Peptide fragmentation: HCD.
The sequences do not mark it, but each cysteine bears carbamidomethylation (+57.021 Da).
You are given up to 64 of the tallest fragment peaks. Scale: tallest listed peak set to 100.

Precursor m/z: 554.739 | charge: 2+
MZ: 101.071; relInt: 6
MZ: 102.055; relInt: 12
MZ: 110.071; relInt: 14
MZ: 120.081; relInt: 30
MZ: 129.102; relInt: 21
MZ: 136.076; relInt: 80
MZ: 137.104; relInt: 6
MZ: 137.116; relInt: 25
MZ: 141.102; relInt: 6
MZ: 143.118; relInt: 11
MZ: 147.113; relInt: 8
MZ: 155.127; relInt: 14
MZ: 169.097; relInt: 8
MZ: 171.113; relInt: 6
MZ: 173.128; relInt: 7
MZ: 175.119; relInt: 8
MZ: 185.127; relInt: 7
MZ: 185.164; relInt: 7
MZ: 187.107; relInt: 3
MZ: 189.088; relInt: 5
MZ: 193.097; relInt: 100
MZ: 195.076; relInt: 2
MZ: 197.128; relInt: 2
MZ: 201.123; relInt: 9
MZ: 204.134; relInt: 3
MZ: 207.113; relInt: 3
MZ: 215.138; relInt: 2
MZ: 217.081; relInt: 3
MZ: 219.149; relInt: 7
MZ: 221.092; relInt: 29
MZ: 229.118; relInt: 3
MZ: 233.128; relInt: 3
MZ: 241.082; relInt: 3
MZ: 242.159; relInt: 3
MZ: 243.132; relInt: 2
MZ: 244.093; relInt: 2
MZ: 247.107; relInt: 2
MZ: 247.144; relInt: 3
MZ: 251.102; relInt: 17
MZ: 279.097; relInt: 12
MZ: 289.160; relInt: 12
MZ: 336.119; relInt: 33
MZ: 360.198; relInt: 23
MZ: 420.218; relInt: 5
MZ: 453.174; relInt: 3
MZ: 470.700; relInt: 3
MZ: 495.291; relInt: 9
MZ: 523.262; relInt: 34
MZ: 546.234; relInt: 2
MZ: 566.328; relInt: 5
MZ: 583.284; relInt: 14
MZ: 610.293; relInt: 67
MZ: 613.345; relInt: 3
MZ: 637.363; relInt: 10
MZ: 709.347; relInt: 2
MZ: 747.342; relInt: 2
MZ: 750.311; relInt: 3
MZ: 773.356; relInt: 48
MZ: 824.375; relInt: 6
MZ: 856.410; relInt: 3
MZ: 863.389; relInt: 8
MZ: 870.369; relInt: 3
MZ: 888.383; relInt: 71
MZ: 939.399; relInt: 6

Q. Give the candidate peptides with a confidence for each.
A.
- GYDYSYAGGR - 0.99

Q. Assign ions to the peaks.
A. imm(Y) = 136.076 | y1 = 175.119 | a2 = 193.097 | b2 = 221.092 | internal YS = 251.102 | internal YD = 279.097 | y3 = 289.160 | b3 = 336.119 | y4 = 360.198 | y5 = 523.262 | y6 = 610.293 | y7 = 773.356 | y8-H2O = 870.369 | y8 = 888.383